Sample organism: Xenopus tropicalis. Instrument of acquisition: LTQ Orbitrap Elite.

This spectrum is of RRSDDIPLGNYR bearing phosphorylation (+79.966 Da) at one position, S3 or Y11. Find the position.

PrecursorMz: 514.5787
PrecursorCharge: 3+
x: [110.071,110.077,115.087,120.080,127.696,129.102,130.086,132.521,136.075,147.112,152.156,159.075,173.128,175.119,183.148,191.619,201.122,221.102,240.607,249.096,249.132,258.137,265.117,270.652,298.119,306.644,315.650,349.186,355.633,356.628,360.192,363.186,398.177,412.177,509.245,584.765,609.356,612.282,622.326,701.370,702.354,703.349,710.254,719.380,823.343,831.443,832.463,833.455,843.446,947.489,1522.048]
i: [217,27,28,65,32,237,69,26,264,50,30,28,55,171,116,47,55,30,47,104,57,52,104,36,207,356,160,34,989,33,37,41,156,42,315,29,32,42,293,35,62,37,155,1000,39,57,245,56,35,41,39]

The evidence from b5++ at 355.633, y4 at 509.245 and y6 at 719.380 fits S3 and not Y11. The site is S3: RRS[+79.9663]DDIPLGNYR.

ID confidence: 0.99
Assignments: [(136.075, "imm. Y"), (175.119, "y1"), (191.619, "b3-H3PO4++"), (240.607, "b3++"), (249.132, "b4-H3PO4++"), (298.119, "b4++"), (306.644, "b5-H3PO4++"), (355.633, "b5++"), (360.192, "y6++"), (363.186, "b6-H3PO4++"), (412.177, "b6++"), (509.245, "y4"), (612.282, "b5-H3PO4"), (622.326, "y5"), (702.354, "y6-NH3"), (703.349, "y6-NH3 isotope"), (710.254, "b5"), (719.380, "y6"), (823.343, "b6"), (832.463, "y7"), (833.455, "y7 isotope"), (947.489, "y8")]